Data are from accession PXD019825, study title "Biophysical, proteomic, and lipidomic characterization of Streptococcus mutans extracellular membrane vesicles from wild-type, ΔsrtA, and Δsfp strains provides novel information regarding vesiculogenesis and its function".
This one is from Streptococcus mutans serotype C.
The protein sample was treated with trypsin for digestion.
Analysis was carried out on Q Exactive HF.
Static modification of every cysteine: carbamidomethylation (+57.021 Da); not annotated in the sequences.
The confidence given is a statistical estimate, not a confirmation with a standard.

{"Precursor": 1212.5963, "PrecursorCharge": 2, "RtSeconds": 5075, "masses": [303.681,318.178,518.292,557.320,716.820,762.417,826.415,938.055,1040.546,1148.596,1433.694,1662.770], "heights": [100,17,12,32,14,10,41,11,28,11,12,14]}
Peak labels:
- y3, 318.178
- y5, 518.292
- y7, 762.417
- b5, 557.320
- b8, 826.415
- b10, 1040.546
- b13, 1433.694
- b15, 1662.770
ID: RVIGMPGDTITYENDMLSINGK
ID confidence: 90%
Modifications: none | Intensity explained: 55% | Bonds covered: 7 of 21 | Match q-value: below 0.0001 | Neutral mass: 2423.178 Da | Order not shown by the fragments: R1-M5, P6-D8, T9-I10, T11-E13, N14-D15, M16-L17, S18-I19, N20-K22